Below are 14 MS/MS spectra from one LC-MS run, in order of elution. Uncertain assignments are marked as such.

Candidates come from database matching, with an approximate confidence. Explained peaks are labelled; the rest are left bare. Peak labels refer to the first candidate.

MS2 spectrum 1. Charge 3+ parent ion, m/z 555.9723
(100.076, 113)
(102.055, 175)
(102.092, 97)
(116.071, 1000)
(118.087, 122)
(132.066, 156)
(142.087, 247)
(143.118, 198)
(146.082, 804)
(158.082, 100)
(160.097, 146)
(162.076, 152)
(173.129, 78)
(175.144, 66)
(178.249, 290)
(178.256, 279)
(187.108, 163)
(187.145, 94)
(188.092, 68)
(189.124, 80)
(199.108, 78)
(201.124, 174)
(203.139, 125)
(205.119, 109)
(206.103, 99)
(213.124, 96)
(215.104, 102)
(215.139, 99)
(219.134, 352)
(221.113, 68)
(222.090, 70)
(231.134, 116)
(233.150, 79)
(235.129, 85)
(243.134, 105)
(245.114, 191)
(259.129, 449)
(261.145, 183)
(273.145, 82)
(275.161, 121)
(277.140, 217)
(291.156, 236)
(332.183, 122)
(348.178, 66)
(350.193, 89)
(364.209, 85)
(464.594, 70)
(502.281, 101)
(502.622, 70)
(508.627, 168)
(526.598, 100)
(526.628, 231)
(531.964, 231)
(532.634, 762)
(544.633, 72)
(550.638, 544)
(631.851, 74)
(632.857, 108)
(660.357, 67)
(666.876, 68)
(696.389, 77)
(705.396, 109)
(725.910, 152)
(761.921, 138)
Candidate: unassigned
Precursor neutral mass: 1664.895 Da

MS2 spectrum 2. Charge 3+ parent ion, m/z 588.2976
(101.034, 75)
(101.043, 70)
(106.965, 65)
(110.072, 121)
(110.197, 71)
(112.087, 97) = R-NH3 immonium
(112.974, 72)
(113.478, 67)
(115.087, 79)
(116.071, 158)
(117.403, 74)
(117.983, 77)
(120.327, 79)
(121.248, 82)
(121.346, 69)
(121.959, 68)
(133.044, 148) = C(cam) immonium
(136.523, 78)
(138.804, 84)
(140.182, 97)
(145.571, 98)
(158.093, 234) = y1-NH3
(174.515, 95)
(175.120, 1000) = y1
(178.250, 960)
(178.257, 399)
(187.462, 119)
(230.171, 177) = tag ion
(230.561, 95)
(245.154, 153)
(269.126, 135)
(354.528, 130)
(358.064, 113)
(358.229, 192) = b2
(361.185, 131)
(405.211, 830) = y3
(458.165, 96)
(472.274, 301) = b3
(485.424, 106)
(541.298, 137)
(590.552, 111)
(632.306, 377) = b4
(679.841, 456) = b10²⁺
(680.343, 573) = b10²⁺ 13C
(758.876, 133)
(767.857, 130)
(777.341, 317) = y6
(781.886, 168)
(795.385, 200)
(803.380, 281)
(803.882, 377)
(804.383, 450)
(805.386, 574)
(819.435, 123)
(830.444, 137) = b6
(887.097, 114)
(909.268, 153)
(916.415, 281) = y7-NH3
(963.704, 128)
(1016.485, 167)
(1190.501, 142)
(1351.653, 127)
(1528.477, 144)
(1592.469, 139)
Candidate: [TMT6plex]-GANC[Carbamidomethyl]VVRQEDTER, probability 90%
Mass error: +4.5 ppm; Organism: Desulfitobacterium hafniense; Precursor neutral mass: 1761.871 Da; Stretches of unproven order: G1-A2, Q8-D10, T11-E12

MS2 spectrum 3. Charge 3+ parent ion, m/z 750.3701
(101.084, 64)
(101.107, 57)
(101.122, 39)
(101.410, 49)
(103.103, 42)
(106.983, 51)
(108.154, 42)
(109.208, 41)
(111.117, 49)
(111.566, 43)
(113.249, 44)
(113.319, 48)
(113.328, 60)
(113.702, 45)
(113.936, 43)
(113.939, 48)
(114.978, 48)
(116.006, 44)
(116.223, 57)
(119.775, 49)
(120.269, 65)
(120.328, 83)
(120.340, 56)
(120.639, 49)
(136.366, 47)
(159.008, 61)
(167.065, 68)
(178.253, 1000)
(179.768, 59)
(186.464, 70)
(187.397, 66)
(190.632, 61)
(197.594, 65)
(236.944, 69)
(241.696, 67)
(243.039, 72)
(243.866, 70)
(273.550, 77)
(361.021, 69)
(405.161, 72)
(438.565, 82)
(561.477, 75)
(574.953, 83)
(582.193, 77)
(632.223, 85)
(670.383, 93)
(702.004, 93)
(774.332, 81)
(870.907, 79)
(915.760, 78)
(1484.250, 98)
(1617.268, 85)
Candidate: no reliable match
Precursor neutral mass: 2248.088 Da

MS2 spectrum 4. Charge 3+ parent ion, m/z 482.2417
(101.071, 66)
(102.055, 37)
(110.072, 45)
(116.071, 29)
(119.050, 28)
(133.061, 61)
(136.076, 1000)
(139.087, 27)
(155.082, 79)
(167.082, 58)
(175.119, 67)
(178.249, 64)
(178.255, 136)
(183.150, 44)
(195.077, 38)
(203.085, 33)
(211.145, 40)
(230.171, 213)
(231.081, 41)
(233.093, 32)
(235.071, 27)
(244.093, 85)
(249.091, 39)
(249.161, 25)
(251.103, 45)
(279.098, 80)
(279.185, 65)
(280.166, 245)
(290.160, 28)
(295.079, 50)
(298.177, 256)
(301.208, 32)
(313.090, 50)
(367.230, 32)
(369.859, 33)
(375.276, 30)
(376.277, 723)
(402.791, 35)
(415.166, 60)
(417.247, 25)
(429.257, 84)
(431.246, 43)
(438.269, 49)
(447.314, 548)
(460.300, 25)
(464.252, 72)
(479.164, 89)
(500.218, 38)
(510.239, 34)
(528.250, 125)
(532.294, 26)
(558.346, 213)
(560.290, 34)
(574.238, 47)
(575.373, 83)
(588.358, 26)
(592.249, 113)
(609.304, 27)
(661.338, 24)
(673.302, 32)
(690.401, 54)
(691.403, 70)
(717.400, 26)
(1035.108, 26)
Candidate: unassigned
Precursor neutral mass: 1443.703 Da

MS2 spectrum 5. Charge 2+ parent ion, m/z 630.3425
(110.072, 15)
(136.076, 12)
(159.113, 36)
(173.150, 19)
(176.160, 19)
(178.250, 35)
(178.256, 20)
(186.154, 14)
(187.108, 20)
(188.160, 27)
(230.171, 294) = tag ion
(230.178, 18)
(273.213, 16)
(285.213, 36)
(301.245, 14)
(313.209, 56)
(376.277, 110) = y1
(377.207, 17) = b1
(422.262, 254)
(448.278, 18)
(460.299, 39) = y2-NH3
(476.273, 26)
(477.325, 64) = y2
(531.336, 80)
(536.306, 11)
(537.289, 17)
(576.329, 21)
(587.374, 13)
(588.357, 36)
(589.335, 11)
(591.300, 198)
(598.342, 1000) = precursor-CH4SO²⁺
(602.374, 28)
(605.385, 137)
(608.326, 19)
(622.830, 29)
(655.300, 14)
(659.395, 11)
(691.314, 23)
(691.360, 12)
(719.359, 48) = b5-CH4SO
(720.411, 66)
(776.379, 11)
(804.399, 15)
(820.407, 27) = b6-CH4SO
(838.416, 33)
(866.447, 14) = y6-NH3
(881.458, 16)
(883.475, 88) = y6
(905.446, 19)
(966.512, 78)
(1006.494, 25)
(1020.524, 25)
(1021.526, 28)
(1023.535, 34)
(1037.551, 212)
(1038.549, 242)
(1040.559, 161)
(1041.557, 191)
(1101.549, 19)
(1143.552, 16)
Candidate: [TMT6plex]-M[Oxidation]GTTM[Oxidation]TK[TMT6plex], probability 30% / something else, probability 70%
Precursor neutral mass: 1258.670 Da

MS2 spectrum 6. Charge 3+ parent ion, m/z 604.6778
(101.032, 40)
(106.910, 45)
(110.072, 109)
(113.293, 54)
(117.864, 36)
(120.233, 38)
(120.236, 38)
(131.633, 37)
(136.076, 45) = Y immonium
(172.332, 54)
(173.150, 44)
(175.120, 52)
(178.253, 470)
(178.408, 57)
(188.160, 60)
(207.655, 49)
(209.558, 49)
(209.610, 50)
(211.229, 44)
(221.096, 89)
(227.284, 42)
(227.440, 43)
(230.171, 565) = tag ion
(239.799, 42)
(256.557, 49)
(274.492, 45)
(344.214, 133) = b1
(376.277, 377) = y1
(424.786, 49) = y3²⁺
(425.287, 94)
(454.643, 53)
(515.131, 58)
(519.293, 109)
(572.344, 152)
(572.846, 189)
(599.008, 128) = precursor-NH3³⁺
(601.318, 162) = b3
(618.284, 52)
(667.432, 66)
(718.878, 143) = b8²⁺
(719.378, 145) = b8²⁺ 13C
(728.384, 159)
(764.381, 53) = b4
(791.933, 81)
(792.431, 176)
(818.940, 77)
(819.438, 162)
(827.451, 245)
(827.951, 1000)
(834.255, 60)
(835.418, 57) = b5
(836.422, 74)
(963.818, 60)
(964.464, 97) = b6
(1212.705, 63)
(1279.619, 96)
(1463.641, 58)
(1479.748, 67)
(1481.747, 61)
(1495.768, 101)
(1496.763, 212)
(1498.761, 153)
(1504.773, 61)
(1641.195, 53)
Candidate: [TMT6plex]-NQEYAEK[TMT6plex]DK[TMT6plex], probability 85% / something else, probability 15%
Mass error: +4.5 ppm; Organism: Desulfitobacterium hafniense; Precursor neutral mass: 1811.012 Da; Stretches of unproven order: Q2-E3, K7-D8

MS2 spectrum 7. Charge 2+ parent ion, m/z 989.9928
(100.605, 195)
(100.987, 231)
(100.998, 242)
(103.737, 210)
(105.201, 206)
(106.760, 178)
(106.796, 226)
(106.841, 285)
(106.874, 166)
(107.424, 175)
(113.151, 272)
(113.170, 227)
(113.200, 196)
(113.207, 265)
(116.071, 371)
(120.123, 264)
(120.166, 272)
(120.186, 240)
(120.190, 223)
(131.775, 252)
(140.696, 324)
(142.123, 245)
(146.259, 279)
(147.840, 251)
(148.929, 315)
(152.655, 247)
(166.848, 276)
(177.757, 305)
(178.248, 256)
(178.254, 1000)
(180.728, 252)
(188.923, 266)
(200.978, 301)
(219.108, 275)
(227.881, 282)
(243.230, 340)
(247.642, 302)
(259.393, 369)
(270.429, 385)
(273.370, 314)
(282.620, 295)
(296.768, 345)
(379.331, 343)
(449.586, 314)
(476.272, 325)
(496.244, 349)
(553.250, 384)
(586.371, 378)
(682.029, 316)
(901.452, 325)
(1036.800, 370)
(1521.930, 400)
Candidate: not identified
Precursor neutral mass: 1977.971 Da

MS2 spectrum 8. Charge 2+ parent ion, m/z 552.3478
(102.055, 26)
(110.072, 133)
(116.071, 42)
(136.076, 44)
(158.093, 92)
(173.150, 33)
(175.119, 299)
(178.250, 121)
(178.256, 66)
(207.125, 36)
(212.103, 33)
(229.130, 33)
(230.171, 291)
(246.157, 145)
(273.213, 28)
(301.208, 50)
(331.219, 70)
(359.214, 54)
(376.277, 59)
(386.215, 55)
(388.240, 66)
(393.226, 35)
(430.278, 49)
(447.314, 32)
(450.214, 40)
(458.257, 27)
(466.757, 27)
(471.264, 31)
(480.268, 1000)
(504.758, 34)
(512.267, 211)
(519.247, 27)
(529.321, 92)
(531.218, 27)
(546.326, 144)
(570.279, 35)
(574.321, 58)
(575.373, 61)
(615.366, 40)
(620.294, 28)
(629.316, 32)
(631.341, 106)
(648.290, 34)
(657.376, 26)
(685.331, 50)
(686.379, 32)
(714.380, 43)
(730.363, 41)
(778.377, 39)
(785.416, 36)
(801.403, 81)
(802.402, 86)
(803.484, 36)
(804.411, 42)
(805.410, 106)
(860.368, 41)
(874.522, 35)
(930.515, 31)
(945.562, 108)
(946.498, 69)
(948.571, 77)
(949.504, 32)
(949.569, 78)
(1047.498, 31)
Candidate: no reliable match
Precursor neutral mass: 1102.681 Da

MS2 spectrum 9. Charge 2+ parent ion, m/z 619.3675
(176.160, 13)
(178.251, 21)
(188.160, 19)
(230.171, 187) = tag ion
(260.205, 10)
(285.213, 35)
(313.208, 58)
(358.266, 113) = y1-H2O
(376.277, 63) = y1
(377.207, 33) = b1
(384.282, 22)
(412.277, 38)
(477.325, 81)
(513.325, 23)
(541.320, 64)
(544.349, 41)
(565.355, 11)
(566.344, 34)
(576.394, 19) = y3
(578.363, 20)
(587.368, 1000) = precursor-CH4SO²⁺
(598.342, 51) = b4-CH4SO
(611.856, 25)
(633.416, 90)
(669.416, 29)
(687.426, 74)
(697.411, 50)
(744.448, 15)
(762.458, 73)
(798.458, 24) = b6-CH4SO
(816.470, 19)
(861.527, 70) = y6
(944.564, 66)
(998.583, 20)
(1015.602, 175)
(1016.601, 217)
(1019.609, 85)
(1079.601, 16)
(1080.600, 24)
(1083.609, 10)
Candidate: [TMT6plex]-M[Oxidation]GDLISK[TMT6plex], probability 25% / something else, probability 75%
Precursor neutral mass: 1236.720 Da

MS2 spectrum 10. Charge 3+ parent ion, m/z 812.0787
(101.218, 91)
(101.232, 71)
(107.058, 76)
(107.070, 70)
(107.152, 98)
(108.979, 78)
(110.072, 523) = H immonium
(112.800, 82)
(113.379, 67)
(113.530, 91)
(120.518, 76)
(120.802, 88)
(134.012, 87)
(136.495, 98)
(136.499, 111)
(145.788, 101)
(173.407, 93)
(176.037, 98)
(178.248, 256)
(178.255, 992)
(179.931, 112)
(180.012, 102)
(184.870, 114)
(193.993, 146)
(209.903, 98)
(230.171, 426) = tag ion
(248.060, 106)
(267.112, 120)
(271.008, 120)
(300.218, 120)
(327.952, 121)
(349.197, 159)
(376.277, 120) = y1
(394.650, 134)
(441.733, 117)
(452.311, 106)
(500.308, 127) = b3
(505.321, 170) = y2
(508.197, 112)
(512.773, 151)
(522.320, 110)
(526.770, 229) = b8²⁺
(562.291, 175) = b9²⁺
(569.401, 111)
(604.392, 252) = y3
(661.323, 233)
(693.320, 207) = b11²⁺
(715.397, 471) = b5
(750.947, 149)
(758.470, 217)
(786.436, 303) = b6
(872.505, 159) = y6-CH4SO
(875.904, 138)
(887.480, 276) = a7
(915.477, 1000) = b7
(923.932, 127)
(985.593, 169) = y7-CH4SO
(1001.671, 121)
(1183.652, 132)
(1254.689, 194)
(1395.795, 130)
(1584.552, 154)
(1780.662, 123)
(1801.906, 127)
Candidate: [TMT6plex]-AAQSQAEHAM[Oxidation]DLNAM[Oxidation]VEK[TMT6plex], probability 98%
Mass error: +4.5 ppm; Organism: Desulfitobacterium hafniense; Precursor neutral mass: 2433.214 Da; Stretches of unproven order: A1-Q3, S4-Q5, M10-D11, L12-M15

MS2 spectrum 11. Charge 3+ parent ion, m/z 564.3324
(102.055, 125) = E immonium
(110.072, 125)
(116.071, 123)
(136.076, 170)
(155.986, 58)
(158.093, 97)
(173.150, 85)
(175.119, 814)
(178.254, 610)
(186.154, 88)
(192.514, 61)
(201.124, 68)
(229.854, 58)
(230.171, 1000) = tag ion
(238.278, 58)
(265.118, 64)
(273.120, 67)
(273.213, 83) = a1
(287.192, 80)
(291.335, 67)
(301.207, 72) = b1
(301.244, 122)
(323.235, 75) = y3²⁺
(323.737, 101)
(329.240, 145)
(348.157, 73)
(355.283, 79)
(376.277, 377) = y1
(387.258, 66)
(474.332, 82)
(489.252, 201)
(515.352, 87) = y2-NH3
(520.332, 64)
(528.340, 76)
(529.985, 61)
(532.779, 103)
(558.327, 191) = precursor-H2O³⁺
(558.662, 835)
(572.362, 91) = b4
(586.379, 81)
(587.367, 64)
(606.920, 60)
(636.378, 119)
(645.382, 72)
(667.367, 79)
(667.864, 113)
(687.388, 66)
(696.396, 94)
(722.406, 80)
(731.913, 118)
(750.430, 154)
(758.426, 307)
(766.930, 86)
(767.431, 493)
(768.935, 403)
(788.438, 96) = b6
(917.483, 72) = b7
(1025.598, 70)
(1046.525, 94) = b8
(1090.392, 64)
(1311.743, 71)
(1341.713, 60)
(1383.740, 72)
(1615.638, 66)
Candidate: [TMT6plex]-ATGLSEEEIRK[TMT6plex], probability 75% / something else, probability 25%
Precursor neutral mass: 1689.975 Da

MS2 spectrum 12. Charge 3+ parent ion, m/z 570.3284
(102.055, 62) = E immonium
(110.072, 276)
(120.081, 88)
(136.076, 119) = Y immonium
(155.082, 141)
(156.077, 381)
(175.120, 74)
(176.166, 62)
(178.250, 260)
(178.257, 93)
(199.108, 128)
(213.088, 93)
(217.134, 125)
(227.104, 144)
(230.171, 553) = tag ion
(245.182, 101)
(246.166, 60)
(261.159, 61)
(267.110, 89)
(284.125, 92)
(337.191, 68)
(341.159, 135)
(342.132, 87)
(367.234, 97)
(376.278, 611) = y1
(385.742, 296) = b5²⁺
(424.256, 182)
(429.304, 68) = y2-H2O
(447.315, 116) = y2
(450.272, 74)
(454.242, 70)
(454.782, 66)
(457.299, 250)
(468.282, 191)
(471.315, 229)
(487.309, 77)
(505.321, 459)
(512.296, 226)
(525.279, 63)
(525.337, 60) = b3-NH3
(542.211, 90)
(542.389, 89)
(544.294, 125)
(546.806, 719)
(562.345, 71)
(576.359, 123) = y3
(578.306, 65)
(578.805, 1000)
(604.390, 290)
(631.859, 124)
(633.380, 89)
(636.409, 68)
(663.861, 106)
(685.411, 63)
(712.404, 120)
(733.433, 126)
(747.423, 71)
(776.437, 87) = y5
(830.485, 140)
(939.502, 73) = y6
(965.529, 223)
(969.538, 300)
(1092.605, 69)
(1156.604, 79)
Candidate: [TMT6plex]-RVGIDYAEEAK[TMT6plex], probability 75% / something else, probability 25%
Precursor neutral mass: 1707.963 Da

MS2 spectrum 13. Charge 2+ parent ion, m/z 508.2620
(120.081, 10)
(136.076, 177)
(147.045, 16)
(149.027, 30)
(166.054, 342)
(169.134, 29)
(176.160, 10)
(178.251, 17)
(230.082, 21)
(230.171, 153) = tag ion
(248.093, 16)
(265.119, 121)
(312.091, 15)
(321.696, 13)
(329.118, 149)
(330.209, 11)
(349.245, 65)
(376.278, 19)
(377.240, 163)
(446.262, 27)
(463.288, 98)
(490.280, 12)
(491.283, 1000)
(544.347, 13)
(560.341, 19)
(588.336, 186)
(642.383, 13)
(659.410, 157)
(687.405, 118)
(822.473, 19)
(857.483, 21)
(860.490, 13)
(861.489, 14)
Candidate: [TMT6plex]-GTNSHDR, probability 50% / something else, probability 50%
Precursor neutral mass: 1014.509 Da

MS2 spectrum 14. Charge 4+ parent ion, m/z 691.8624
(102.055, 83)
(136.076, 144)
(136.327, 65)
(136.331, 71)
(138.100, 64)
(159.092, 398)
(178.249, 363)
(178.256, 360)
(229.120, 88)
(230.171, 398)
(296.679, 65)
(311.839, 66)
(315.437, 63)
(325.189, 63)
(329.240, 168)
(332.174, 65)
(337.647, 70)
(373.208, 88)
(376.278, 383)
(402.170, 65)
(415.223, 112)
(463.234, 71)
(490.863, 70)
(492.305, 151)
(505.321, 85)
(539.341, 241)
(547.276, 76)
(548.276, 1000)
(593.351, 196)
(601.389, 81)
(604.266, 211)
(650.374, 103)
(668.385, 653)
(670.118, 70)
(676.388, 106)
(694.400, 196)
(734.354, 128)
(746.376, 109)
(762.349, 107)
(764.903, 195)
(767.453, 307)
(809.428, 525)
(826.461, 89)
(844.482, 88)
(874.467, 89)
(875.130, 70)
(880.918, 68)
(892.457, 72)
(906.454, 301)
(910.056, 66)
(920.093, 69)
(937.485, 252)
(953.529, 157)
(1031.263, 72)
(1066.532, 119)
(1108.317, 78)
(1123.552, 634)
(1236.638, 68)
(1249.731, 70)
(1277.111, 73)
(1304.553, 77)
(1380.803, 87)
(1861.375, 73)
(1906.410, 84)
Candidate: unidentified
Precursor neutral mass: 2763.420 Da

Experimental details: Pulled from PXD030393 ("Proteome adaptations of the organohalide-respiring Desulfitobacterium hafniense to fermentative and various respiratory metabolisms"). The sample is from Desulfitobacterium hafniense DCB-2. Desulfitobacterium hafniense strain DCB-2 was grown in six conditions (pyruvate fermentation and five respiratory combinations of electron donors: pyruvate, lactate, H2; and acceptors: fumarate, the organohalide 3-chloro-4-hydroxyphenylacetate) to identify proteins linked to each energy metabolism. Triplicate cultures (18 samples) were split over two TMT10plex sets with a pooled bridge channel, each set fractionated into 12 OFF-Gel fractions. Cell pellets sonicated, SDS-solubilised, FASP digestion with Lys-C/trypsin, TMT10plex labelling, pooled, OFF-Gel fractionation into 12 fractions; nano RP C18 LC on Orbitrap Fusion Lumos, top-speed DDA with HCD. Experimental condition: strain: DCB-2; material: cells; extract: OFF-Gel peptide fraction; fraction: 03. Enzyme: trypsin. Peptides were fragmented with HCD and the spectra were recorded on Orbitrap Fusion Lumos.